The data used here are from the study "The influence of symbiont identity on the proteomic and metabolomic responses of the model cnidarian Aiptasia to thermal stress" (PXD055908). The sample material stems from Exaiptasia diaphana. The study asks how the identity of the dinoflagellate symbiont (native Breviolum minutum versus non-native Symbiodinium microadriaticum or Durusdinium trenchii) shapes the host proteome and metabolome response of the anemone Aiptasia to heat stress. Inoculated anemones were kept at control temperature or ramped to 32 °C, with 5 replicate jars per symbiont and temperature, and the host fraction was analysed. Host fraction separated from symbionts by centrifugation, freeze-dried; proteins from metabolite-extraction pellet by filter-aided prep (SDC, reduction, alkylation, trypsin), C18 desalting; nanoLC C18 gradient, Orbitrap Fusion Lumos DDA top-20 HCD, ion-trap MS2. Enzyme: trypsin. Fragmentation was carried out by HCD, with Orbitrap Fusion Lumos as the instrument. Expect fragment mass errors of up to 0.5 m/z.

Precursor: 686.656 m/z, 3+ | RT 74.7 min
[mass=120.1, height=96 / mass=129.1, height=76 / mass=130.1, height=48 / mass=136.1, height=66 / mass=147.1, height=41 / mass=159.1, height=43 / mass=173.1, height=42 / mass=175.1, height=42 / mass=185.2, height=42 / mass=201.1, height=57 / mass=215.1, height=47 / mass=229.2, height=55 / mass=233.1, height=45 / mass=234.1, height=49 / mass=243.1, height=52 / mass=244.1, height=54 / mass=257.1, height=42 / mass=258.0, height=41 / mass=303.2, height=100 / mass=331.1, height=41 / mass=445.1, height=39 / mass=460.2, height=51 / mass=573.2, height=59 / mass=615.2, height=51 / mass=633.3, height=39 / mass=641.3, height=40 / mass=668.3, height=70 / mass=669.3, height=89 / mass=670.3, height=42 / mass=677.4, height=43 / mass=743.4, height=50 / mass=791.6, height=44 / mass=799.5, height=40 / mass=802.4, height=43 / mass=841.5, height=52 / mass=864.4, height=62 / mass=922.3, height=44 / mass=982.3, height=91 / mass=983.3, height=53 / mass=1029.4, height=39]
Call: [Carbamidomethyl]-C[Carbamidomethyl]LELFNEIAEDKDNYK
P(correct): 40%
Precursor neutral mass: 2056.946 Da
Fragment matches: 120.1 -> imm. F, 129.1 -> y1-H2O, 136.1 -> imm. Y, 147.1 -> y1, 303.2 -> a2, 331.1 -> b2, 460.2 -> b3, 573.2 -> b4, 743.4 -> y12++, 864.4 -> y14++, 982.3 -> y8, 983.3 -> y8 isotope